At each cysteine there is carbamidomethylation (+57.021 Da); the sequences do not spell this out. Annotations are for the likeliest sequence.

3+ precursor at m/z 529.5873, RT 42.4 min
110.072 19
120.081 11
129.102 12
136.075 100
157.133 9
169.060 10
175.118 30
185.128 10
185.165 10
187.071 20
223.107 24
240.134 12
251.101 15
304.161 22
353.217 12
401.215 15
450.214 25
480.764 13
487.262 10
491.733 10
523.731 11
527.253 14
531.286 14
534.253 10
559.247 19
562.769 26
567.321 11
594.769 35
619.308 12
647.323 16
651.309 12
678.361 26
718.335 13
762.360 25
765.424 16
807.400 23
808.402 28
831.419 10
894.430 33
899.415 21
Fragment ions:
175.118  y1
304.161  y2
534.253  y4
762.360  y6
899.415  y7
450.214  y7++
523.731  y8++
559.247  y9++
594.769  y10++
651.309  y11++
187.071  b2
527.253  b10++
491.733  y8-CH4SO++
562.769  y10-CH4SO++
619.308  y11-CH4SO++
169.060  b2-H2O
110.072  immonium H
Candidate peptides: {"EGVLAAM[+15.9949]HDLTEER": "confident, 99%"}
Elemental formula: C65H107N19O25S
Explained intensity: 42%
Bond coverage: 10 of 13
Protein: NAD-dependent aldehyde dehydrogenase (RAM_03975, A0A9R0NRG6)
Taxon: Amycolatopsis mediterranei
Order not fixed by the main ion series: E1-G2, D9-L10, T11-E12

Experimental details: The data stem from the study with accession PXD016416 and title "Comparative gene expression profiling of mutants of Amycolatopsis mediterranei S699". The specimen is from Amycolatopsis mediterranei S699. Experimental condition: material: cells. Enzyme used for proteolysis: trypsin. The peptides were measured on Q Exactive.